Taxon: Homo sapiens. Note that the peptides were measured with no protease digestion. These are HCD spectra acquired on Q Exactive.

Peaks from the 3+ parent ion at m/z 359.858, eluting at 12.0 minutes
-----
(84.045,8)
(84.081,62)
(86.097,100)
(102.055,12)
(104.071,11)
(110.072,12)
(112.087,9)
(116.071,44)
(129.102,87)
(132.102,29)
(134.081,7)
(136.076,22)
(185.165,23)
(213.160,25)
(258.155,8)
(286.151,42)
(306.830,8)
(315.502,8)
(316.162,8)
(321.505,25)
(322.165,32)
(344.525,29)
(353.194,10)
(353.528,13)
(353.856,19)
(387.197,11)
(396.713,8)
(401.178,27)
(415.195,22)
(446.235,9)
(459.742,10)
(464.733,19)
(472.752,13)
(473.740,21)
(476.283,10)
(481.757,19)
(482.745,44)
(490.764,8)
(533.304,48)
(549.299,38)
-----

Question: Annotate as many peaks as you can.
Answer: y1 = 132.102, y5 = 549.299, y7²⁺ = 396.713, b2 = 286.151, b3 = 401.178, b8²⁺ = 473.740, b8-H2O²⁺ = 464.733, a2 = 258.155, precursor-H2O³⁺ = 353.856, immonium E-H2O = 84.045, immonium K-NH3 = 84.081, immonium L/I = 86.097, immonium E = 102.055, immonium R-NH3 = 112.087

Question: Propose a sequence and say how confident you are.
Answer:
- REDKSRSSL, 0.90

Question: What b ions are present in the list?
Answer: b2, b3 and b8.

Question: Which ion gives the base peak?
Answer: m/z 86.097 is labelled immonium L/I, which refers to the immonium ion of leucine or isoleucine.